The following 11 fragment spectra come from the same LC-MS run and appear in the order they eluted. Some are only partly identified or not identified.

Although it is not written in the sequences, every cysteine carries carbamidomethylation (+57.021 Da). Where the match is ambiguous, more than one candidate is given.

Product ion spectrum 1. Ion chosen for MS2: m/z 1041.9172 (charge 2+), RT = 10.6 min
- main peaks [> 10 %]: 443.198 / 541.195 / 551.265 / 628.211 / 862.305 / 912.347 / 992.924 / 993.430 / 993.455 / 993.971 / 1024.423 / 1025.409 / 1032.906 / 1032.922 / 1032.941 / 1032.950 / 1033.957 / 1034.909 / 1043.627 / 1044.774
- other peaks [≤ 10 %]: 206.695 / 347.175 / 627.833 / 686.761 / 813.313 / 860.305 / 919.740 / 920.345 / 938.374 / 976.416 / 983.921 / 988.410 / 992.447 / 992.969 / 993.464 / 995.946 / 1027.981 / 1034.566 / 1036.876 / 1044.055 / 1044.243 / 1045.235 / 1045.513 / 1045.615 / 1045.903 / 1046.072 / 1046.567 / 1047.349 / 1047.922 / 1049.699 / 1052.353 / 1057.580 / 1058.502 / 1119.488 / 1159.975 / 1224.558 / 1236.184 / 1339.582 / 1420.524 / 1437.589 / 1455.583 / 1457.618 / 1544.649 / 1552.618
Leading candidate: KMSGGS(ph)TMSSGGGNTNNSNSK
Probability: 50%
Lower-ranked matches: KMSGGST(ph)MSSGGGNTNNSNSK 20%; KMSGGSTMS(ph)SGGGNTNNSNSK 10%; KMSGGSTMSS(ph)GGGNTNNSNSK 5%
The site of the modification is ambiguous.
Protein match: LIM domain-binding protein 1 (LDB1, Q86U70) | Observed mass: 2081.820 Da
Ions assigned, taking the likeliest candidate:
347.175,b3
628.211,b6
860.305,b8
912.347,y19^2+
992.447,y10
992.924,p-H3PO4^2+
993.430,p-H3PO4^2+ iso1
1032.906,p-H2O^2+
1420.524,b15

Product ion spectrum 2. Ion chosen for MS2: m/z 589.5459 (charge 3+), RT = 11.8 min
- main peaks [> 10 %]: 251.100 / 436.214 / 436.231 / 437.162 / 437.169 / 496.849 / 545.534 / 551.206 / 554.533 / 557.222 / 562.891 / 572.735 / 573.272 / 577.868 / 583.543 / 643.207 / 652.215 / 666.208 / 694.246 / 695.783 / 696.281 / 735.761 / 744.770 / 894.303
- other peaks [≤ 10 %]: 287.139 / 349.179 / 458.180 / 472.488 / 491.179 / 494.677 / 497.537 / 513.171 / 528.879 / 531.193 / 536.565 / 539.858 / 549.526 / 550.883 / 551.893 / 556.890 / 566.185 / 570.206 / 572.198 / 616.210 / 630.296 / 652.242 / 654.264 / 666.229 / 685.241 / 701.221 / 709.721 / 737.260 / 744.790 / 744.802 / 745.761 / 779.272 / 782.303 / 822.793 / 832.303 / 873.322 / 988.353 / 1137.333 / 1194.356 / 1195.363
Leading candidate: DYTY(ph)RDY(ph)GHSSSR
Probability: 90%
Lower-ranked matches: DYT(ph)YRDY(ph)GHSSSR 5%
The site of the modification is ambiguous.
Chemical formula: C68H97N21O31P2 | Monoisotopic mass: 1765.6135 Da | Matched intensity: 63% | Observed mass: 1765.616 Da
Ions assigned, taking the likeliest candidate:
251.100,a2
287.139,y5^2+
349.179,y3
436.214,y4
437.169,y7^2+
494.677,y8^2+
496.849,y11^3+
551.206,y12^3+
556.890,p-H3PO4^3+
572.735,y9^2+
573.272,y5
583.543,p-H2O^3+
616.210,int TY(ph)RD
630.296,y6
666.208,b9^2+
685.241,y10-H2O^2+
694.246,y10^2+
701.221,b10-NH3^2+
709.721,b10^2+
735.761,y11-H2O^2+
744.770,y11^2+
779.272,b5
873.322,y7
894.303,b6
988.353,y8
1137.333,b7
1194.356,b8
1195.363,b8 iso1

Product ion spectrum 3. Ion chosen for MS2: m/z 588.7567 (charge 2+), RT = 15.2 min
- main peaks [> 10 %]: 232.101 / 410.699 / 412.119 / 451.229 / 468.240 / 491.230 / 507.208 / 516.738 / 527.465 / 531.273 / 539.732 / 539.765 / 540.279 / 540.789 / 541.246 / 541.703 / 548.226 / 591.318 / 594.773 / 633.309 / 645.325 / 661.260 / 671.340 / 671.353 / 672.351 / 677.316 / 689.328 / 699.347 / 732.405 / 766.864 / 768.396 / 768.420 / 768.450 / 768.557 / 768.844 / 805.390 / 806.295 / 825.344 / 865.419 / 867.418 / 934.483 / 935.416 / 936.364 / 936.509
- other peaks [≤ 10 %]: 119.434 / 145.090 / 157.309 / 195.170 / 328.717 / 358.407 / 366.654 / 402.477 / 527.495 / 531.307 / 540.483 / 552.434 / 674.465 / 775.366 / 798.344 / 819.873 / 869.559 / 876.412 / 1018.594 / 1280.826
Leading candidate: GSPS(ph)PPQAEAR
Probability: 70%
Lower-ranked matches: -
Observed mass: 1175.499 Da
Ions assigned:
516.738,y9^2+
539.765,p-H3PO4^2+
633.309,b7-H3PO4
671.353,y6
768.396,y7
934.483,y9-H3PO4
935.416,y8

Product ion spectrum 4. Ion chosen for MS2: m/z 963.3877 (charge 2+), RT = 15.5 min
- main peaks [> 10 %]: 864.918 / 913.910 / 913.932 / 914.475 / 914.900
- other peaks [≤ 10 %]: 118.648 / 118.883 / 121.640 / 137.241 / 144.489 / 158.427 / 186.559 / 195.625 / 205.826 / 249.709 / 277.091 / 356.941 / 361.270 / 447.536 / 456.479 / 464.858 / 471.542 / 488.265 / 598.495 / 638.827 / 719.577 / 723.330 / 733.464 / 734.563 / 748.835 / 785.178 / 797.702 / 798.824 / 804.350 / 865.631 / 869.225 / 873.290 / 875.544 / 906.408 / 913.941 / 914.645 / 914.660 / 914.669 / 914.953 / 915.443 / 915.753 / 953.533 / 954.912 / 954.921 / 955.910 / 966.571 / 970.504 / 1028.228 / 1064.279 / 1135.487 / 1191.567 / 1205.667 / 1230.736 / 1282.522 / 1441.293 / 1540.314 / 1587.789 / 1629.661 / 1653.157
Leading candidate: no peptide assigned
Observed mass: 1924.761 Da

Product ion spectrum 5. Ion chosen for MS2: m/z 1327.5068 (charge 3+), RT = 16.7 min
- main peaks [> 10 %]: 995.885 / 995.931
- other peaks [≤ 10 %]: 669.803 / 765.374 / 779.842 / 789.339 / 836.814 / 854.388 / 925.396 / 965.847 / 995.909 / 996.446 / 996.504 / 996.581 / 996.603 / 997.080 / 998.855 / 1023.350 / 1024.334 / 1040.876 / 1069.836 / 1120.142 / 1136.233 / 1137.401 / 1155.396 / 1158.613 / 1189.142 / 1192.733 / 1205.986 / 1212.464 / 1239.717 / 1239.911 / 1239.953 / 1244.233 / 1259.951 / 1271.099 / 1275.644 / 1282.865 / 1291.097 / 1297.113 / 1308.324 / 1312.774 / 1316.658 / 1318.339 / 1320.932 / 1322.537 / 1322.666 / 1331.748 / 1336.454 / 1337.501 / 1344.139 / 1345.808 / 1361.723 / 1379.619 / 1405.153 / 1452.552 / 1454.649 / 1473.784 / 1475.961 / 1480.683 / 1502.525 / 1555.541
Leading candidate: no reliable match
Observed mass: 3979.499 Da

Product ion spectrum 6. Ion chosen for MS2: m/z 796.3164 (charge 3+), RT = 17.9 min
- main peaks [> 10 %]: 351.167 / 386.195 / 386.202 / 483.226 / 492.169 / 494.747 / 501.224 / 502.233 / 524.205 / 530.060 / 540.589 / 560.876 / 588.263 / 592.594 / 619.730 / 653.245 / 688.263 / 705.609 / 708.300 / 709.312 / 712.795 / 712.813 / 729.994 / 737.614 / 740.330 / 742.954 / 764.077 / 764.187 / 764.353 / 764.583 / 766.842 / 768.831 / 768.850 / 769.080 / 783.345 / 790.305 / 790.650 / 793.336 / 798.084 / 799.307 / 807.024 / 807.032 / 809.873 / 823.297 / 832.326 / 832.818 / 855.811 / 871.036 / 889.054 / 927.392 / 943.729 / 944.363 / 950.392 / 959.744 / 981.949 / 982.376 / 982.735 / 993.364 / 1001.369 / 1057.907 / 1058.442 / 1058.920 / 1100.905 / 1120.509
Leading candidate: GSQIDSHSSNSNY(ph)HDSWETR
Probability: 80%
Lower-ranked matches: -
Observed mass: 2385.927 Da
Ions assigned:
386.202,b4
483.226,b5-H2O
501.224,b5
588.263,b6
705.609,y17^3+
708.300,b7-NH3
790.305,p-H2O^3+
790.650,p-NH3^3+
793.336,y6
823.297,y13-NH3^2+
1001.369,y16^2+
1057.907,y17^2+

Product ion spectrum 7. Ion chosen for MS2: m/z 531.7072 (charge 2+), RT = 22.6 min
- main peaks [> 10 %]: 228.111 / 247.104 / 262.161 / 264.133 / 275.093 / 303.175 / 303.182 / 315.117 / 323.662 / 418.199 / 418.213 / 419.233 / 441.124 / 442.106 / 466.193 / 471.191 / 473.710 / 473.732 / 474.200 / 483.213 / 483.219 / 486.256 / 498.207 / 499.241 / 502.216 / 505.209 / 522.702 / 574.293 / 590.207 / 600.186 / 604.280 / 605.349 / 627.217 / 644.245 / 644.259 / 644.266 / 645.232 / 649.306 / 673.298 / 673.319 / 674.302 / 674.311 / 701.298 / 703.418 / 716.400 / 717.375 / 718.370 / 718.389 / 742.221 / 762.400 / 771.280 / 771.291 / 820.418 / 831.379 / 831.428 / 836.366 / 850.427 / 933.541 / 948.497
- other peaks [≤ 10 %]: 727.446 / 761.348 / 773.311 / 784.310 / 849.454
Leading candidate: QYS(ph)WDQR
Probability: 99%
Lower-ranked matches: -
Chemical formula: C43H60N13O17P | Monoisotopic mass: 1061.3968 Da | Matched intensity: 33% | Protein match: Protein XRP2 (RP2, O75695) | Observed mass: 1061.400 Da
Ions assigned:
264.133,a2
303.175,y2
418.199,y3
441.124,b3-H2O
442.106,b3-NH3
522.702,p-H2O^2+
604.280,y4
673.298,y5-H3PO4
742.221,b5-H2O
771.280,y5
836.366,y6-H3PO4

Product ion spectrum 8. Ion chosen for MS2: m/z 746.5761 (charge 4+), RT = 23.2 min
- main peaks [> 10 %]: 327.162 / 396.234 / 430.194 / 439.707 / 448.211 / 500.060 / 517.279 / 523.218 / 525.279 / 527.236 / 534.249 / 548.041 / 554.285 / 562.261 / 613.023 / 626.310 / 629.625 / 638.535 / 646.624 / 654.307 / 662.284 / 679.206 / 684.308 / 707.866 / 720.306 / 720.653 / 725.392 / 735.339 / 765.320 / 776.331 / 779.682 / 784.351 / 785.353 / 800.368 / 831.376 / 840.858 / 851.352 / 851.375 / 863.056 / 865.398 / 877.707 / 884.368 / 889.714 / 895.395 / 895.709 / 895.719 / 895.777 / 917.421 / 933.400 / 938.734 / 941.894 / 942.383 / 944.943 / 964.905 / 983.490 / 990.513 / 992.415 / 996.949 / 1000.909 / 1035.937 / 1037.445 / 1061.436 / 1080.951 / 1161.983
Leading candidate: VAEPGAEATSSTGEES(ph)GSEHPPAVPMHNK
Probability: 50%
Lower-ranked matches: VAEPGAEATSSTGEESGS(ph)EHPPAVPMHNK 35%
The site of the modification is ambiguous.
Protein match: Ribosomal RNA processing protein 1 homolog B (RRP1B, Q14684) | Observed mass: 2982.275 Da
Ions assigned, taking the likeliest candidate:
626.310,y5
654.307,b7
735.339,y14-H3PO4^2+
784.351,y14^2+
895.395,y26^3+
941.894,y17^2+
990.513,y9
992.415,y18^2+
1035.937,y19^2+
1080.951,b23-H3PO4^2+

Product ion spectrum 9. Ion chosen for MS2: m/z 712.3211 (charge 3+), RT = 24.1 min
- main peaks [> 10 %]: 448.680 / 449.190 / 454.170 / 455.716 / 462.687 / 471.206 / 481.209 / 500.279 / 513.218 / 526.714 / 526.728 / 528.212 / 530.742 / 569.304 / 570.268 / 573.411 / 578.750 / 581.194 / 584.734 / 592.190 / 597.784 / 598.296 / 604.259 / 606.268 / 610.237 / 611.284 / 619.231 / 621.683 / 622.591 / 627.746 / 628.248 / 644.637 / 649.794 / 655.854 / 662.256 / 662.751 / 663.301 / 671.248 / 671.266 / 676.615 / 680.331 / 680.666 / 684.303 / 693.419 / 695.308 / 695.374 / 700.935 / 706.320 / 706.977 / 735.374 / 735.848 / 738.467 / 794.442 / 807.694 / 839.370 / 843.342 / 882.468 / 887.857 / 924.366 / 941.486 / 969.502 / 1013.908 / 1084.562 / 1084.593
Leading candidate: LERTS(ph)PCQDSSVNYGITK
Probability: 85%
Lower-ranked matches: -
Chemical formula: C85H140N25O35PS | Monoisotopic mass: 2133.9402 Da | Matched intensity: 31% | Protein match: ALX homeobox protein 1 (ALX1, Q15699) | Observed mass: 2133.941 Da
Ions assigned:
454.170,b7-NH3^2+
462.687,b7^2+
500.279,b4
526.714,b8^2+
569.304,b5-H3PO4
597.784,y11-NH3^2+
619.231,b10-NH3^2+
627.746,b10^2+
662.256,b11-H2O^2+
662.751,b11-NH3^2+
671.266,b11^2+
695.374,y6
706.320,p-H2O^3+
794.442,y7
887.857,b15^2+
924.366,b7

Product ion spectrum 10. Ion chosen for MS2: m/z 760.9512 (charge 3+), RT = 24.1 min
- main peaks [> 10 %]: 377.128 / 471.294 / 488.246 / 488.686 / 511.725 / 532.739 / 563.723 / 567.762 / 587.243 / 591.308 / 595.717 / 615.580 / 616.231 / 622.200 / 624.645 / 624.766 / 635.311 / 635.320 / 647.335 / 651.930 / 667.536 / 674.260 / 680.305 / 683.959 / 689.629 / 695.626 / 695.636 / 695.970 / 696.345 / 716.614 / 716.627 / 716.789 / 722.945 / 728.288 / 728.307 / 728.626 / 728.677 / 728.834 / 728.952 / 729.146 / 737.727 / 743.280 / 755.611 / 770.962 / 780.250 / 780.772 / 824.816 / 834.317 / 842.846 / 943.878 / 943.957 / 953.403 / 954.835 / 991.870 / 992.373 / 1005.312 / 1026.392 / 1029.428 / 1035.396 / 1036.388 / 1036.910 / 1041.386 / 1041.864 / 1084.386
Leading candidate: LSSSDRY(ph)SDAS(ph)DDSFSEPR
Probability: 15%
Lower-ranked matches: LSSS(ph)DRYSDAS(ph)DDSFSEPR 10%; LSSSDRYS(ph)DAS(ph)DDSFSEPR 10%; LSS(ph)SDRYSDAS(ph)DDSFSEPR 10%
The site of the modification is ambiguous.
Observed mass: 2279.832 Da
Ions assigned, taking the likeliest candidate:
488.246,y4
488.686,b8^2+
595.717,y10^2+
616.231,b11-H3PO4^2+
635.311,y5
728.288,p-H3PO4^3+
728.626,p-H3PO4^3+ iso1
780.250,b13^2+
991.870,y17-H3PO4^2+
1035.396,y18-H3PO4^2+
1084.386,y18^2+

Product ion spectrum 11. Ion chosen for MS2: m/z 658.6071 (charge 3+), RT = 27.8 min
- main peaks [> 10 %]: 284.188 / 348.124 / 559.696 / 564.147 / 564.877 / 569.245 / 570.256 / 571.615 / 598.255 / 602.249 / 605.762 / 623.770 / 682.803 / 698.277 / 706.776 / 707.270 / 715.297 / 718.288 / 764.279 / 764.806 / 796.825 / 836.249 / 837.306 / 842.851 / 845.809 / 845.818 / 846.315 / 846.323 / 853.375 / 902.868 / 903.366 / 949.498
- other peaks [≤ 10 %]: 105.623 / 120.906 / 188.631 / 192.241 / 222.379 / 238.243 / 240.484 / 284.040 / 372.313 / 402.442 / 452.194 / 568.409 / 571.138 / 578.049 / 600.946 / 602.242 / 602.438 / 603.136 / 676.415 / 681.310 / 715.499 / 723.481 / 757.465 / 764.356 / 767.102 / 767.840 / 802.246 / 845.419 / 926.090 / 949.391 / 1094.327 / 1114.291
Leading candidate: no reliable match
Observed mass: 1972.799 Da

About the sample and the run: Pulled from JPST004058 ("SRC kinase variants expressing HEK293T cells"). The origin of the sample is Homo sapiens. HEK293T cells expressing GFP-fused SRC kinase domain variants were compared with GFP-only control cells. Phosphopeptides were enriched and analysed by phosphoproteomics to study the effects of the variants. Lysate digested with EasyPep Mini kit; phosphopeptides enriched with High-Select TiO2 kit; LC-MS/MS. Experimental condition: strain: HEK293T; material: cell lysate; extract: TiO2 phosphopeptide enrichment. Digestion enzyme: trypsin.